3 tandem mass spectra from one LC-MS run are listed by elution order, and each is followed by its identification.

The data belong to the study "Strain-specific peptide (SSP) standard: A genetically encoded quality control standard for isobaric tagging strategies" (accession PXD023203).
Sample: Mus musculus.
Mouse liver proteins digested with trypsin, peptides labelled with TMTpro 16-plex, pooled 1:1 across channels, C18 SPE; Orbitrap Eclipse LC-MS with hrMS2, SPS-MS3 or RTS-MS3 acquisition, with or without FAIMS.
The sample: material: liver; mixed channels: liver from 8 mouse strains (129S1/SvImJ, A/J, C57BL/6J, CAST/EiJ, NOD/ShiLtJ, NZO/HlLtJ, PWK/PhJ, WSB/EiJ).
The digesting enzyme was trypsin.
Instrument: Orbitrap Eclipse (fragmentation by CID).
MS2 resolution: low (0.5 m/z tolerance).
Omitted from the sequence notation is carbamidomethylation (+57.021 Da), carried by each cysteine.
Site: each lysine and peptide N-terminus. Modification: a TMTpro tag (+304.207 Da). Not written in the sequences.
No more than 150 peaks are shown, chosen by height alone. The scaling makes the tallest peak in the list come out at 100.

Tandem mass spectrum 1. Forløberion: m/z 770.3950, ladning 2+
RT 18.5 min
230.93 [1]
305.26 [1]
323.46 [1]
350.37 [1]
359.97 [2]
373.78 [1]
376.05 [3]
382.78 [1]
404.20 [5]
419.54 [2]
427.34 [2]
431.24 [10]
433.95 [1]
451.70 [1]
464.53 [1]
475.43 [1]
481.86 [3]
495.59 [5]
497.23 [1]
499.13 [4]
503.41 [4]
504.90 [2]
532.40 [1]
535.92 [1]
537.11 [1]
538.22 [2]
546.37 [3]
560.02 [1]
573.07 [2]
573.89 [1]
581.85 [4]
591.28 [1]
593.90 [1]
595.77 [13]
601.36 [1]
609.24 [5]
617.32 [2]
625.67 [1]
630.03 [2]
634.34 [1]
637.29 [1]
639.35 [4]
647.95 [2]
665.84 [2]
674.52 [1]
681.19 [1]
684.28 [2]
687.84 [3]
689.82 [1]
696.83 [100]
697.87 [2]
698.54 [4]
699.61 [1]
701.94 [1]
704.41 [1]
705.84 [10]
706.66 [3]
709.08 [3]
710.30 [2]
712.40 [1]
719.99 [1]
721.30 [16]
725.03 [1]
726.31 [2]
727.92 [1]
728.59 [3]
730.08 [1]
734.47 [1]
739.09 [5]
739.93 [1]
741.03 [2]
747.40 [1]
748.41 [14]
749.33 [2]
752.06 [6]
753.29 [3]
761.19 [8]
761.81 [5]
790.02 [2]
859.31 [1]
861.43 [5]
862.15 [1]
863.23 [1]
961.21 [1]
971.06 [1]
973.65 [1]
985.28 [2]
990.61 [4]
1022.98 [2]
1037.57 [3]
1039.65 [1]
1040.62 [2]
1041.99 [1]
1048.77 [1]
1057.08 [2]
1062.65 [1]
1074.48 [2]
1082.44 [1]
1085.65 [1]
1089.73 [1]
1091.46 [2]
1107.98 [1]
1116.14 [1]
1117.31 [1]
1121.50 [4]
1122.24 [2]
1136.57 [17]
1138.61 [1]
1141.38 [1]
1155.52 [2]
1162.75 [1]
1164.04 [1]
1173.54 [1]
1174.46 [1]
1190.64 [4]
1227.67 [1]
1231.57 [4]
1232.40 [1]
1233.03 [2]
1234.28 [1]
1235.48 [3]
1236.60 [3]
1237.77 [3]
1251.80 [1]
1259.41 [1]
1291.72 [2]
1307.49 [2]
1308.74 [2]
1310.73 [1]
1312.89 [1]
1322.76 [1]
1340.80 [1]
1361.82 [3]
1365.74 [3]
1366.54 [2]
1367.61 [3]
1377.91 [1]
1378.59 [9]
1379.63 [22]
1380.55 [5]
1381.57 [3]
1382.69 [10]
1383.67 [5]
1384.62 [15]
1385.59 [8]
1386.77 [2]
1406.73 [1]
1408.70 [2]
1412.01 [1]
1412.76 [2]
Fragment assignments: b10^2 at 696.83, y10 at 1136.57, b8^2 at 595.77, y4-H2O or b5^2 at 431.24, parent-H2O^2 at 761.19, b1 at 404.20, b5 at 861.43, b8 at 1190.64, b6 at 990.61, b2 at 503.41, y9 at 1037.57, b4-H2O at 728.59
Top hit: VVSRDETVSDE - confident, 99%
Chemical formula: C57[13C]7H107N15[15N]2O26
Theoretical neutral mass: 1538.7749 Da

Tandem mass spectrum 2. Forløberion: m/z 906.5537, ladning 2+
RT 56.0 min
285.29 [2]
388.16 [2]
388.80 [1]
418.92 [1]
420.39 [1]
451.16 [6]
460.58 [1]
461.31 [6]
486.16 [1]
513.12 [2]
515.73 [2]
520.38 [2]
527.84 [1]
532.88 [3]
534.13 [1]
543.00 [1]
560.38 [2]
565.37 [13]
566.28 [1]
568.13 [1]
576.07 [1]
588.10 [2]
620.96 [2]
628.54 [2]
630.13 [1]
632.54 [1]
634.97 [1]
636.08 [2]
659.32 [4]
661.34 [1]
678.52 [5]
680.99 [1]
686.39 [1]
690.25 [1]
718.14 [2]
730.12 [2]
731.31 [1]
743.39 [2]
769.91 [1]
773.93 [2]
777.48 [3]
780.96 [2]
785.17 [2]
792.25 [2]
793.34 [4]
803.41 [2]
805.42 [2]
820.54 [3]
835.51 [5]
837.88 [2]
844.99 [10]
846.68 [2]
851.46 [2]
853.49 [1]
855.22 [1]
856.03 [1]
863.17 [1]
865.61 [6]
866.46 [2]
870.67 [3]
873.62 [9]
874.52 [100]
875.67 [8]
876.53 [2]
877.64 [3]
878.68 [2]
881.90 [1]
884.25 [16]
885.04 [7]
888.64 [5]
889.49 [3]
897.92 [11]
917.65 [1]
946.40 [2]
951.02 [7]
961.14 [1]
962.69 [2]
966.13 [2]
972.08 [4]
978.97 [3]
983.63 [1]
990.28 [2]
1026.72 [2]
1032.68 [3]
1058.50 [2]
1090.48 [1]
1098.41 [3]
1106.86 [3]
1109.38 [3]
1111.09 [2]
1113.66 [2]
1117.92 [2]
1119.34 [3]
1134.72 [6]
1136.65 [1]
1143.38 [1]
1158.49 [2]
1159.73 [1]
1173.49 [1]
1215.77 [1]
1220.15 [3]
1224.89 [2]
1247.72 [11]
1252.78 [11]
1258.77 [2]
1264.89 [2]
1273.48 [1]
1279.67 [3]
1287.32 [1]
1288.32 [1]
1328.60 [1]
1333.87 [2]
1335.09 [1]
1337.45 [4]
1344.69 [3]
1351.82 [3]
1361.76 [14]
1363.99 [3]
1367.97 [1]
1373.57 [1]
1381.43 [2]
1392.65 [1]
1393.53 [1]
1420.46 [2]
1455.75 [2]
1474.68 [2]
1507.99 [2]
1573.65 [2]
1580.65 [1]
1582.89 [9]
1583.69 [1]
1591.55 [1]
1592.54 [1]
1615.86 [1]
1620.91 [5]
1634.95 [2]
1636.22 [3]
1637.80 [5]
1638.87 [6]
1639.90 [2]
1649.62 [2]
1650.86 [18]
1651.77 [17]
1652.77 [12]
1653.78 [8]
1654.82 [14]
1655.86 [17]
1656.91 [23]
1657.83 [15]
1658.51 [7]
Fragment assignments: b10 at 1361.76, y2 at 565.37, y9 at 1252.78, b9 at 1247.72, b8 at 1134.72, b1 at 461.31, y3 at 678.52, y4 at 777.48, y10 at 1351.82, b10-NH3 at 1344.69, y2 13C at 566.28
Top hit: RVPGGYTVINK - fairly confident, 90%
Chemical formula: C70[13C]14H140N18[15N]4O21
Theoretical neutral mass: 1811.0914 Da

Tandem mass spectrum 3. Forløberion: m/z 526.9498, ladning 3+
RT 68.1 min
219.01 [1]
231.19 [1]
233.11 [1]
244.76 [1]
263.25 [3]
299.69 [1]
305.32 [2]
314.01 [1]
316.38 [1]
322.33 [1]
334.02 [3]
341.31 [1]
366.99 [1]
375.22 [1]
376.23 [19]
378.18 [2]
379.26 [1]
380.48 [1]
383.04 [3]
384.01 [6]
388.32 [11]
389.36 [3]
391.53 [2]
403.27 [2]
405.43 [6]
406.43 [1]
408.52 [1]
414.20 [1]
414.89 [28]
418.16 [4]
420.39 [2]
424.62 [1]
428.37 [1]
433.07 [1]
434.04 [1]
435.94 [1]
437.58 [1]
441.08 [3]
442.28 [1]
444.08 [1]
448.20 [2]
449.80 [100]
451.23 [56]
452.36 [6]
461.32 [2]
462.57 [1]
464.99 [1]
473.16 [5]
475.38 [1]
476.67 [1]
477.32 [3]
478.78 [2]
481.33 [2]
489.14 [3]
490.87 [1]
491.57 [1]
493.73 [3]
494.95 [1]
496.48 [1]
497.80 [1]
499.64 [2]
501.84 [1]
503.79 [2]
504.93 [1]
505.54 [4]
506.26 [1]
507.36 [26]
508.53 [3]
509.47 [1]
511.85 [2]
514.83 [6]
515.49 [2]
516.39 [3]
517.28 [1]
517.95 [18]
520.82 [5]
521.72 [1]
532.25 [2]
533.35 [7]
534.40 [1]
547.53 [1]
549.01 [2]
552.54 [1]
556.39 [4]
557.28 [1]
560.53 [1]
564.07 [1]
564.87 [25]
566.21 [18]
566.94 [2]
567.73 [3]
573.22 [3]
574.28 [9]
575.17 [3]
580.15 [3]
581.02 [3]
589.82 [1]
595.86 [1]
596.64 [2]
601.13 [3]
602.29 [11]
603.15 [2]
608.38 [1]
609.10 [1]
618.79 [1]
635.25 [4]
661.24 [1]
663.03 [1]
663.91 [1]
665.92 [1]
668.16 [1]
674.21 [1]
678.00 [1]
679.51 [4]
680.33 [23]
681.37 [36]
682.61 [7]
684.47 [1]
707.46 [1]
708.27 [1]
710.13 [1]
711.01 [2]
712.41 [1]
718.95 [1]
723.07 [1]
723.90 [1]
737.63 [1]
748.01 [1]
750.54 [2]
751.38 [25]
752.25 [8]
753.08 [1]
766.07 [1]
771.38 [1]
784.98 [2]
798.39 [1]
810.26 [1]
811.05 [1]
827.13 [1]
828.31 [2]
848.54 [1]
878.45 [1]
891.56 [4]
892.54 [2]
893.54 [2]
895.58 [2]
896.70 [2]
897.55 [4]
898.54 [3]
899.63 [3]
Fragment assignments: b5^2 at 449.80, y1 at 451.23, y3 at 681.37, y4^2 at 414.89, b6^2 at 507.36, b4 at 751.38, b7^2 at 564.87, b3 at 680.33, b4^2 at 376.23, y2 at 566.21, b4 13C at 752.25, b2 at 533.35, y1 13C at 452.36, y4 at 828.31, b2 13C at 534.40
Top hit: DIFAM(ox)DDK - confident, 99%
Chemical formula: C57[13C]14H113N11[15N]4O22S
Theoretical neutral mass: 1577.8256 Da